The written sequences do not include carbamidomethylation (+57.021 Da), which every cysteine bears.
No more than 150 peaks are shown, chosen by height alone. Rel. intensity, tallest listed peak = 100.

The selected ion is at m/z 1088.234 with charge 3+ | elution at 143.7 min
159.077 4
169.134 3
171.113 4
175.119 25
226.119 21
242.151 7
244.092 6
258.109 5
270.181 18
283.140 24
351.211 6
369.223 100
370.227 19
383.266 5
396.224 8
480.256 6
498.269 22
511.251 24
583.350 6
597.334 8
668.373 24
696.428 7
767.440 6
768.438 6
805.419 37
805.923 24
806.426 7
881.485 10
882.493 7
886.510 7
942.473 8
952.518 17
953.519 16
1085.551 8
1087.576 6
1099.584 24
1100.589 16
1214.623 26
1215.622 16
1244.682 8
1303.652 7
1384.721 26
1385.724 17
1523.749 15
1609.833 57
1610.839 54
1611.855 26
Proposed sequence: GLVLEALEQMQAEGALPQGLDFANVAVEPPR, 99%
Elemental formula: C144H232N38O46S | Calculated monoisotopic mass: 3261.6704 Da | Cleavages seen: 17 of 30 | Protein match: Arginine--tRNA ligase (argS, Q5LQI6) | Protein positions: 9-39 | Organism: Ruegeria pomeroyi | Observed mass: 3261.680 Da
Labelled peaks: 171.11 is b2 | 175.12 is y1 | 226.12 is int PQ | 242.15 is int GAL | 258.11 is int EQ | 270.18 is b3 | 283.14 is int PQG | 351.21 is y3-H2O | 369.22 is y3 | 370.23 is y3 13C | 383.27 is b4 | 396.22 is int LPQG | 480.26 is y4-H2O | 498.27 is y4 | 511.25 is int PQGLD | 583.35 is b6 | 597.33 is y5 | 668.37 is y6 | 696.43 is b7 | 767.44 is y7 | 768.44 is y7 13C | 805.42 is y15++ | 805.92 is y15++ 13C | 806.43 is y15++ 13C2 | 881.49 is y8 | 882.49 is y8 13C | 952.52 is y9 | 953.52 is y9 13C | 1099.58 is y10 | 1100.59 is y10 13C | 1214.62 is y11 | 1215.62 is y11 13C | 1384.72 is y13 | 1385.72 is y13 13C | 1523.75 is b15-NH3 | 1609.83 is y15 | 1610.84 is y15 13C | 1611.86 is y15 13C2

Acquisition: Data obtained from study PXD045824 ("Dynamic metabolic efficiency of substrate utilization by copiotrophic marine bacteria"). Species in the dataset: Alteromonas macleodii and Ruegeria pomeroyi DSS-3. Sample details: strain: DSS-3; material: cells; medium: acetate. Digest: trypsin. Instrument | Orbitrap Fusion.